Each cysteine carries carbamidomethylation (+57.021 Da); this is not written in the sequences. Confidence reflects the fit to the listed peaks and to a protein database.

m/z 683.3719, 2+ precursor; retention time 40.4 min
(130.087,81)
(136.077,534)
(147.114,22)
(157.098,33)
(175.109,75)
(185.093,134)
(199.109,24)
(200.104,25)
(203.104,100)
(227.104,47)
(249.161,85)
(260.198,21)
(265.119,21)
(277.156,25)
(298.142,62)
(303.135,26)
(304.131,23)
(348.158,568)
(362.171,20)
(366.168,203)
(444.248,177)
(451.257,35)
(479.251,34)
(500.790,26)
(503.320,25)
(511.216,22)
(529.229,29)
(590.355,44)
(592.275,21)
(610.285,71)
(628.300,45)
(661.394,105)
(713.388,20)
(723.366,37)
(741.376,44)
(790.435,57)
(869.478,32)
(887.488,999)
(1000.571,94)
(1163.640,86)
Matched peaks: 887.488 y9; 348.158 b3-H2O; 136.077 immonium Y; 366.168 b3; 444.248 y9 2+; 185.093 b2-H2O; 661.394 y7; 203.104 b2; 1000.571 y10; 1163.640 y11; 249.161 internal YL-CO; 130.087 y1-NH3; 175.109 a2; 298.142 internal PEA; 790.435 y8; 227.104 internal PE; 590.355 y6; 451.257 a4; 479.251 b4; 869.478 y9-H2O; 529.229 internal PEASGS; 500.790 y10 2+; 503.320 y5; 277.156 internal YL; 199.109 internal PE-CO; 147.114 y1; 265.119 internal TY; 260.198 y2
Sequence: TTYLPEASGSVLK, probability 0.99
Mass error: +7.7 ppm | Order taken from the database: G9-V11

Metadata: The analysed material came from Homo sapiens. Peptide fragmentation: HCD.